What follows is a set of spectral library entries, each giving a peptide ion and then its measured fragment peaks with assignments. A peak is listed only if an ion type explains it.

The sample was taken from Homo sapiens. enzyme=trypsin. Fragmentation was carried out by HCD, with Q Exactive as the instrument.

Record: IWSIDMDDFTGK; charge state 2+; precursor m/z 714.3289
104.053	12	imm(M)
120.080	100	imm(F)
129.102	30	y_1-H2O
130.085	15	y_1-NH3
147.112	23	y_1
159.091	70	imm(W)
173.128	22	int(SI-CO)
183.112	13	int(SI-H2O)
186.123	13	y_2-H2O
201.122	21	int(SI)
204.133	22	y_2
272.174	40	a_2
300.171	20	b_2
305.181	15	y_3
452.248	18	y_4
928.374	27	y_8
1041.446	14	y_9
1128.480	31	y_10
Estimated confidence: confident, 99%